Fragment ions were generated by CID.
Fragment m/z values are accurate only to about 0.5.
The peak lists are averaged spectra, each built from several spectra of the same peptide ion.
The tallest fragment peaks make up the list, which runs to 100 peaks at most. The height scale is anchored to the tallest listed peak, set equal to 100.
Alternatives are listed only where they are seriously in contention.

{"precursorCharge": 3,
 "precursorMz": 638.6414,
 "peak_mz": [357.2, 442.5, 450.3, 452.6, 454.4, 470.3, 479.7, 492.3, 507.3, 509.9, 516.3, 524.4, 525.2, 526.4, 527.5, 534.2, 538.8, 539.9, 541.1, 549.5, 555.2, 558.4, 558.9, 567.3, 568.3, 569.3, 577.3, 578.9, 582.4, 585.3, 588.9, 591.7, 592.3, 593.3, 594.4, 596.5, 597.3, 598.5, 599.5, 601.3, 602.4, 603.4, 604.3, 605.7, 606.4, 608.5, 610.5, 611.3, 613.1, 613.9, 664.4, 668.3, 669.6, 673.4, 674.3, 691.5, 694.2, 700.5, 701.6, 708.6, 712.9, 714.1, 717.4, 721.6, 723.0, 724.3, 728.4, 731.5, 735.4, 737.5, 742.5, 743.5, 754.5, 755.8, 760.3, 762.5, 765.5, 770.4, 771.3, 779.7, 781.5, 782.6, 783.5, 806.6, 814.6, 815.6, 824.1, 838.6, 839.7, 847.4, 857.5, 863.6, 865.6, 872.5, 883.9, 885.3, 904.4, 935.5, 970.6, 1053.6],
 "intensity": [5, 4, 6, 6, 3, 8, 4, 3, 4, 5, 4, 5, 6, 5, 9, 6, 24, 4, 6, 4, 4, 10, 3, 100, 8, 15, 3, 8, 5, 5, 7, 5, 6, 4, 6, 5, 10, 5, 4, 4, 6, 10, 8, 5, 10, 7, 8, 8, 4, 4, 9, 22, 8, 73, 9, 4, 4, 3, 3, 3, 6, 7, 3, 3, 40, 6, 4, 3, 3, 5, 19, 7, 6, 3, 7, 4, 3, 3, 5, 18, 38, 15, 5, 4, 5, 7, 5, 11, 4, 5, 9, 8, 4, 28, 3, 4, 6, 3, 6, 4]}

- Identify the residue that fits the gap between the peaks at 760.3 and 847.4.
  Difference 87.1, in line with serine (S) (residue mass 87.0).

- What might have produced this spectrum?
  GIDALVVIGGDGSYM[Oxidation]GAM[Oxidation]R (confidence 99%)

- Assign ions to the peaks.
  b4 357.2
y4 450.3
b5 470.3
y10^2 538.8
y11-H2O^2 558.4
y11^2 567.3
b6 569.3
y5 597.3
y13-H2O^2 664.4
b7 668.3
y13^2 673.4
y14^2 723.0
y6 760.3
y15^2 779.7
b8 781.5
b8 iso1 782.6
b9 838.6
b9 iso1 839.7
y7 847.4
y17-H2O^2 863.6
y17^2 872.5
y8 904.4